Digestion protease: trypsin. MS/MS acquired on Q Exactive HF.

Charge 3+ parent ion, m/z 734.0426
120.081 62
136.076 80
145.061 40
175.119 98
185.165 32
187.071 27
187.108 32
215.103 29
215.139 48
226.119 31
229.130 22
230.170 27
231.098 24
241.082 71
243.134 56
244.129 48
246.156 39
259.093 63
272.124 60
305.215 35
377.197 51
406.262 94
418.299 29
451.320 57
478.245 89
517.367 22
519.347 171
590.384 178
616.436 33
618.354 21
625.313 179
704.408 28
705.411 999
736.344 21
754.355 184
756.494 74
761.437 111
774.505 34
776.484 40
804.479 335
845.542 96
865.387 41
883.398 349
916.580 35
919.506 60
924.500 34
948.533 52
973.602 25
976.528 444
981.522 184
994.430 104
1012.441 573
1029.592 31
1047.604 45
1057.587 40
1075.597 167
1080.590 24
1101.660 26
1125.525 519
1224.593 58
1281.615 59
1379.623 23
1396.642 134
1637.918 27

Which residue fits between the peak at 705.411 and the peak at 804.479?
Delta = 99.068; match: valine (V) (residue mass 99.068).

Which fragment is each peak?
imm. F: 120.081
y1: 175.119
internal AD: 187.071
internal DV-CO: 187.108
internal DV: 215.103
internal IE-CO: 215.139
y2-NH3: 229.130
internal EE-CO: 231.098
internal EE-H2O: 241.082
internal IE: 243.134
y2: 246.156
internal EE: 259.093
internal VN[Deamidated]G: 272.124
cleaved tag: 305.215
y3: 377.197
b1: 406.262
y4: 478.245
b2: 519.347
b3: 590.384
y5: 625.313
b4: 705.411
y6-H2O: 736.344
y6: 754.355
a5: 776.484
b5: 804.479
y7-H2O: 865.387
y7: 883.398
b6: 919.506
a7: 948.533
b7: 976.528
y8-H2O: 994.430
y8: 1012.441
a8: 1047.604
b8-H2O: 1057.587
b8: 1075.597
y9: 1125.525
y10: 1224.593
y11: 1281.615
y12-NH3: 1379.623
y12: 1396.642

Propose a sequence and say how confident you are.
[TMTpro]-TLADVN[Deamidated]GVIEEEFTMAR
Reliability: high

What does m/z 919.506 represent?
The ion b6 gives the peak at m/z 919.506; it corresponds to the first 6 residues (TLADVN), charge 1+.